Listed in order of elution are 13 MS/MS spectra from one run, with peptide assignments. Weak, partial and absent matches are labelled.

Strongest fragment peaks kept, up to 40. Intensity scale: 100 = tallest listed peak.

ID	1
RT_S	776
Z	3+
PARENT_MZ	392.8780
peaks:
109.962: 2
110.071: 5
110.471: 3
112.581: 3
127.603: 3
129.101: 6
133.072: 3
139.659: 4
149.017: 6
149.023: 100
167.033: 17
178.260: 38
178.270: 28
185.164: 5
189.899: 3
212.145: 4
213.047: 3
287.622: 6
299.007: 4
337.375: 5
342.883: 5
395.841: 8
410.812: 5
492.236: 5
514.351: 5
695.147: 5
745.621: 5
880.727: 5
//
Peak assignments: 492.236 = y4, 129.101 = b2^2+
Candidates:
- KKEDALSETR (prob. 60%)
- another sequence or form (prob. 40%)

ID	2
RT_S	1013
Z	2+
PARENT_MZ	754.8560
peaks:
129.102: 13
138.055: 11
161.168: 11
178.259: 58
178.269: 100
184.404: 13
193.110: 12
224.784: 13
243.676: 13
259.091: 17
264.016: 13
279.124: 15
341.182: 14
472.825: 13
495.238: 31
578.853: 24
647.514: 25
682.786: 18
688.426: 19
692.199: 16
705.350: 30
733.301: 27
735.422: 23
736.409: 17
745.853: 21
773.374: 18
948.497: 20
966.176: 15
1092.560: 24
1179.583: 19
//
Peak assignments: 948.497 = y9, 1092.560 = y11, 1179.583 = y12, 259.091 = b2, 129.102 = y1-H2O, 745.853 = p-H2O^2+
Candidates:
- EEASGSSVTADEAKK (prob. 90%)
Modified residues: none
Intensity explained: 17%

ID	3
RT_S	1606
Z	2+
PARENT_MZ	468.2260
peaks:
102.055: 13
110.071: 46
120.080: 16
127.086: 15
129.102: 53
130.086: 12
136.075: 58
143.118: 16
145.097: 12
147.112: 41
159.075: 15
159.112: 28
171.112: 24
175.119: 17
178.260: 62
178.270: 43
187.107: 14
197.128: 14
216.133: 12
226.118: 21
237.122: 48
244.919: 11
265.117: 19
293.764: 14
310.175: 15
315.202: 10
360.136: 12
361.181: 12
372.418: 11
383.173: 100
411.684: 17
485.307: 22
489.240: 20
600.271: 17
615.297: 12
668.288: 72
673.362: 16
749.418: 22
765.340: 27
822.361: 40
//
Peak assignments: 147.112 = y1, 310.175 = y2, 668.288 = y5, 765.340 = y6, 383.173 = y6^2+, 822.361 = y7, 411.684 = y7^2+, 171.112 = b2, 129.102 = y1-H2O, 130.086 = y1-NH3, 143.118 = a2, 136.075 = immonium Y
Candidates:
- LGPDDQYK (prob. 99%)
Modified residues: none
Intensity explained: 45%

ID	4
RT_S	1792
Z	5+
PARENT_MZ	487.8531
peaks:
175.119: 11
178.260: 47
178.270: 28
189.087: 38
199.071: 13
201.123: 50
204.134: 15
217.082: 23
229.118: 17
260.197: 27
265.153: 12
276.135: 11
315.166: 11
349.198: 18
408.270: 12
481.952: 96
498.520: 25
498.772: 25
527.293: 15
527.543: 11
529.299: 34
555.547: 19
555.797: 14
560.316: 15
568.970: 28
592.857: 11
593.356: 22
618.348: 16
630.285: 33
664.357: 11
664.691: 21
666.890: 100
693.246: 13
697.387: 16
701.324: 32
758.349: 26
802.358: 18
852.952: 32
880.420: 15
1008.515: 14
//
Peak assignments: 204.134 = y2, 529.299 = y5, 265.153 = y5^2+, 697.387 = y7, 349.198 = y7^2+, 852.952 = y16^2+, 568.970 = y16^3+, 664.357 = y19^3+, 217.082 = b2, 315.166 = y3-H2O, 199.071 = b2-H2O, 189.087 = a2, 664.691 = y19^3+ isotope
Candidates:
- DTDISAKPEGVREPDKPAPVEGK (prob. 90%)
Modified residues: none
Intensity explained: 27%

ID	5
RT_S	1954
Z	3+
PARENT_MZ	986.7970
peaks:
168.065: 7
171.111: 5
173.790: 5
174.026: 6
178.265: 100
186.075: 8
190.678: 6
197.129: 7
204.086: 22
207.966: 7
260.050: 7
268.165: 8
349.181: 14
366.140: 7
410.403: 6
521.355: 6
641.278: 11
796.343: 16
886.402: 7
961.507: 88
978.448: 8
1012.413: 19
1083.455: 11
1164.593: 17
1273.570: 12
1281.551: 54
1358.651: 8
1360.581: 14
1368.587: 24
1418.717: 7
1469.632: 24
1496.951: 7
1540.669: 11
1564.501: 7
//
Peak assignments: 349.181 = y3, 796.343 = y8, 1012.413 = y10, 1083.455 = y11, 1281.551 = y13, 641.278 = y13^2+, 1368.587 = y14, 1469.632 = y15, 1540.669 = y16, 1418.717 = b13, 268.165 = internal PVA
Candidates:
- (pyro)-QEKPTEKPAETPVATSPTATDSTSGDSSR (prob. 90%)
Modified residues: cyclisation to pyroglutamate on the N-terminus
Intensity explained: 35%

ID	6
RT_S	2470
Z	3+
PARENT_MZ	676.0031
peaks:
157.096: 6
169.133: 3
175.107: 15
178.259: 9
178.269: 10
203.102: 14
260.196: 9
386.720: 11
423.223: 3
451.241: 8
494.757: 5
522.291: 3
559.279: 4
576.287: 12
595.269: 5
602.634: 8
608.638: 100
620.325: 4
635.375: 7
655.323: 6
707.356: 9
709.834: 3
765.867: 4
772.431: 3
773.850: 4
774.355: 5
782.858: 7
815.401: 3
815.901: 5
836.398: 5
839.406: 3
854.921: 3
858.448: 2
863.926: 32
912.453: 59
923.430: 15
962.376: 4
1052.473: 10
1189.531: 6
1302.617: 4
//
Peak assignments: 260.196 = y2, 620.325 = y6, 707.356 = y7, 836.398 = y8, 923.430 = y9, 1052.473 = y10, 1189.531 = y11, 595.269 = y11^2+, 1302.617 = y12, 765.867 = y14^2+, 815.401 = y15^2+, 863.926 = y16^2+, 576.287 = y16^3+, 912.453 = y17^2+, 608.638 = y17^3+, 203.102 = b2, 854.921 = y16-H2O^2+, 175.107 = a2, 423.223 = internal PPVE, 522.291 = internal PPVEV, 635.375 = internal PPVEVL, 815.901 = y15^2+ isotope
Candidates:
- TTPPVEVLHESESSGSEIK (prob. 99%)
Modified residues: none
Intensity explained: 76%

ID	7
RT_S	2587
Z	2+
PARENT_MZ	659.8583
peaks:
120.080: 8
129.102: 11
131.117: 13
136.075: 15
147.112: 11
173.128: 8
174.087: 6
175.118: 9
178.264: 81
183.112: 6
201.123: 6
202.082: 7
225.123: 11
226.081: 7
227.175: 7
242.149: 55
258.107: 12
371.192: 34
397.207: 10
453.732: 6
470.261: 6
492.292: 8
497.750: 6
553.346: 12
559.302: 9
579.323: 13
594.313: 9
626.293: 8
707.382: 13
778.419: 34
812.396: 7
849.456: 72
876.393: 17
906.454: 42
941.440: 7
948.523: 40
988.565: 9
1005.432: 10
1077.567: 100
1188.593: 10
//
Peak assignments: 175.118 = y1, 492.292 = y4, 579.323 = y5, 707.382 = y6, 778.419 = y7, 849.456 = y8, 948.523 = y9, 1077.567 = y10, 242.149 = b2, 371.192 = b3, 470.261 = b4, 1188.593 = y11-NH3, 225.123 = b2-NH3, 258.107 = internal QE, 120.080 = immonium F
Candidates:
- IQEVAAQSGFIR (prob. 99%)
Modified residues: none
Intensity explained: 56%

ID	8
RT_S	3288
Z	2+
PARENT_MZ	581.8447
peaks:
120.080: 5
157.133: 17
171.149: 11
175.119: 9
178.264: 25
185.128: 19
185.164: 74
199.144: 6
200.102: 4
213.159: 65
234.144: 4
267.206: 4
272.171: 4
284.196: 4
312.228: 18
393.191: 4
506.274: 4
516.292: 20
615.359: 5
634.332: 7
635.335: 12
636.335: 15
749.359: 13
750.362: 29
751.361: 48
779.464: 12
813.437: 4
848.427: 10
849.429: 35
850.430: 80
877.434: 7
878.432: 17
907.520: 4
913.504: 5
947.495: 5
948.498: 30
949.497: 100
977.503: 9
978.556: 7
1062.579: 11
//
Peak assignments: 234.144 = y2, 779.464 = y7, 907.520 = y8, 978.556 = y9, 185.128 = b2, 157.133 = a2
Candidates:
- ALAQYLVAVSK (prob. 90%)
Modified residues: none
Intensity explained: 8%
Probably mixed in: VLVVDQLSMR, charge 2, m/z 580.33; its peaks: 175.119 = y1, 213.159 = b2, 312.228 = b3, 393.191 = y3, 506.274 = y4, 634.332 = y5, 749.359 = y6, 848.427 = y7, 947.495 = y8

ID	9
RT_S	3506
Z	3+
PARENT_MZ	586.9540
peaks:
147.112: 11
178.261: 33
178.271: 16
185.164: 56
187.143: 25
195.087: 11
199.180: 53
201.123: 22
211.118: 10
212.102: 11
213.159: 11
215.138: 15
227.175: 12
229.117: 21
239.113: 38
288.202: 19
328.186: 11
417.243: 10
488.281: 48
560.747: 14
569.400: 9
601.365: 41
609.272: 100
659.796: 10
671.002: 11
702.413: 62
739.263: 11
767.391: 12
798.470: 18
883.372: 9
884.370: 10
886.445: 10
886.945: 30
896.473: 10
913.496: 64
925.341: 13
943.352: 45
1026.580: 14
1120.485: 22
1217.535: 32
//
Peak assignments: 147.112 = y1, 1120.485 = y8, 560.747 = y8^2+, 1217.535 = y9, 609.272 = y9^2+, 659.796 = y10^2+, 213.159 = b2, 328.186 = b3, 185.164 = a2
Candidates:
- VIDLTPPWEHYC(cam)TK (prob. 90%)
Modified residues: carbamidomethylation on C12
Intensity explained: 27%
Probably mixed in: EANHDGDFGITLAELR, charge 3, m/z 586.62; its peaks: 288.202 = y2, 417.243 = y3, 488.281 = y4, 601.365 = y5, 702.413 = y6, 739.263 = b7, 943.352 = b9

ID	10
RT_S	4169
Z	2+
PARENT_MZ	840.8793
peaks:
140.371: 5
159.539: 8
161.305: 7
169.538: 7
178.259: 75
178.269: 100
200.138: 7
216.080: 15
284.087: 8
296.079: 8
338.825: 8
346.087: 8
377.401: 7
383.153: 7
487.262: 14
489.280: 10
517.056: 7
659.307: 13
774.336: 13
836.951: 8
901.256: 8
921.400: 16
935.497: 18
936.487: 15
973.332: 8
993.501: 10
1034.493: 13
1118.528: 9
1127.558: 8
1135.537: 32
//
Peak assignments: 487.262 = y5, 659.307 = y7, 774.336 = y8, 921.400 = y9, 1034.493 = y10, 1135.537 = y11, 284.087 = b3-H2O
Candidates:
- EGDMLTLFDGDGPSAR (prob. 90%)
Modified residues: none
Intensity explained: 23%

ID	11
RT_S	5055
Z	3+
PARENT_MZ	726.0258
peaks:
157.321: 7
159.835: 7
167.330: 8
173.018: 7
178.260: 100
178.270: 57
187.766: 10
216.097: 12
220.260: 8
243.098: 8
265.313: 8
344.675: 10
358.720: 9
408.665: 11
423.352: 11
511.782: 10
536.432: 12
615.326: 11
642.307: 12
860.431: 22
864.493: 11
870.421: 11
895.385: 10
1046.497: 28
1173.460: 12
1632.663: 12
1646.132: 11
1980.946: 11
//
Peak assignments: 860.431 = y7, 1046.497 = y9, 216.097 = b2, 642.307 = b6, 870.421 = b8
Candidates:
- SQEPVTLDFLDAELENDIK (prob. 90%)
Modified residues: none
Intensity explained: 19%

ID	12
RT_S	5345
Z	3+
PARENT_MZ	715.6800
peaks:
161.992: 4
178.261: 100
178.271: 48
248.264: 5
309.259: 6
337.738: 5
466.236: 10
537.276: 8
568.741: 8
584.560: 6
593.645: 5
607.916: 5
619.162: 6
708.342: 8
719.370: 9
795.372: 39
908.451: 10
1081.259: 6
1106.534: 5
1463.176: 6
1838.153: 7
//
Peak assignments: 466.236 = y4, 537.276 = y5, 708.342 = y7, 795.372 = y8, 908.451 = y9, 1106.534 = b11
Candidates:
- AGTLSITEFADMLSGNASGFR (prob. 90%)
Modified residues: none
Intensity explained: 26%

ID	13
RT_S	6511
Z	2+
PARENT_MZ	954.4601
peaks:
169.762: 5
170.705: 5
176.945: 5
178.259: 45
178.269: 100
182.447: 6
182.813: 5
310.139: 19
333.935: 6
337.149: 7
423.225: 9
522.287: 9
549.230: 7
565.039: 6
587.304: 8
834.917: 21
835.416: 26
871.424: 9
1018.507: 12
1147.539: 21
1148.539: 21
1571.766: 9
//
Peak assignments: 871.424 = y7, 1018.507 = y8, 1147.539 = y9, 1571.766 = y13, 834.917 = y14^2+, 337.149 = b3, 549.230 = b5, 310.139 = internal PPD, 423.225 = internal PPDL, 522.287 = internal PPDLV, 835.416 = y14^2+ isotope, 1148.539 = y9 isotope
Candidates:
- (pyro)-QQPPDLVEFAVDYFTR (prob. 90%)
Modified residues: cyclisation to pyroglutamate on the N-terminus
Intensity explained: 47%

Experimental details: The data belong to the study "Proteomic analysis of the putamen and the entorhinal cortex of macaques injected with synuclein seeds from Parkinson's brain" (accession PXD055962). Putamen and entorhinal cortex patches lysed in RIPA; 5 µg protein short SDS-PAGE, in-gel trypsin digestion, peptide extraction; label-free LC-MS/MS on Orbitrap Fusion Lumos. Sample details: organism: Papio (baboon). The enzyme used for digestion was trypsin. Fragmentation: HCD; instrument: Orbitrap Fusion Lumos.